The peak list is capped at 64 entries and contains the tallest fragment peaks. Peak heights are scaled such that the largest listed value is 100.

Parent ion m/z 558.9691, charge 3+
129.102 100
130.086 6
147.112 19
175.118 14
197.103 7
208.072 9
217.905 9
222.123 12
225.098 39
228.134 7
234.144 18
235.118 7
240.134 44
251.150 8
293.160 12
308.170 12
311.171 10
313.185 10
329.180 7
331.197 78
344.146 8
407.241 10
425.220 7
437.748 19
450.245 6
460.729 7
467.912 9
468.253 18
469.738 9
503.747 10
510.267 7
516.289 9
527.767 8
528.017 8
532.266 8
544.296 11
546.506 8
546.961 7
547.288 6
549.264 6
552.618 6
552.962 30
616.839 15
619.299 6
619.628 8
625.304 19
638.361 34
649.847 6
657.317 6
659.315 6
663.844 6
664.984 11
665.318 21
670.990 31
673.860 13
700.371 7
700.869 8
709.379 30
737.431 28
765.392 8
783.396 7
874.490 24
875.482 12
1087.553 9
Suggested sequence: EKANGTTVHVGIHPSK
Confidence in the match: confident, 99%
Formula: C72H119N23O23 | Calculated monoisotopic mass: 1673.8849 Da | Intensity explained: 62% | Bond coverage: 10 of 15 | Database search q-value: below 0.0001 | Neutral mass: 1673.885 Da | Order not fixed by the main ion series: E1-K2, G5-V8, G11-I12
Fragment matches:
129.102 100 y1-H2O
130.086 6 y1-NH3
147.112 19 y1
175.118 14 ?
197.103 7 ?
208.072 9 ?
217.905 9 ?
222.123 12 ?
225.098 39 ?
228.134 7 ?
234.144 18 y2
235.118 7 HP internal
240.134 44 b2-H2O
251.150 8 IH internal
293.160 12 ?
308.170 12 GIH internal
311.171 10 b3-H2O
313.185 10 y3-H2O
329.180 7 b3
331.197 78 y3
344.146 8 ?
407.241 10 HVGI internal
425.220 7 ?
437.748 19 y8(2+)
450.245 6 y4-H2O
460.729 7 b9-H2O(2+)
467.912 9 ?
468.253 18 y4
469.738 9 b9(2+)
503.747 10 ?
510.267 7 b10-H2O(2+)
516.289 9 ?
527.767 8 ?
528.017 8 ?
532.266 8 ?
544.296 11 ?
546.506 8 ?
546.961 7 ?
547.288 6 ?
549.264 6 ?
552.618 6 ?
552.962 30 p-H2O(3+)
616.839 15 y12(2+)
619.299 6 ?
619.628 8 ?
625.304 19 ?
638.361 34 y6
649.847 6 ?
657.317 6 ?
659.315 6 ?
663.844 6 b13-H2O(2+)
664.984 11 ?
665.318 21 ?
670.990 31 ?
673.860 13 y13(2+)
700.371 7 y14-H2O(2+)
700.869 8 y14-NH3(2+)
709.379 30 y14(2+)
737.431 28 y7
765.392 8 ?
783.396 7 b8-H2O
874.490 24 y8
875.482 12 ?
1087.553 9 ?

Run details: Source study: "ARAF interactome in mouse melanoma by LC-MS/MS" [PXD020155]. The sample was prepared from Mus musculus. Experimental condition: strain: NRAS-mutated mouse melanoma cells; material: cultured melanoma cells; medium: HAM F-12 with 10% fetal bovine serum; extract: anti-ARAF immunoprecipitation, on-bead tryptic digest. The digest was prepared with trypsin. Acquired on Q Exactive HF-X with HCD.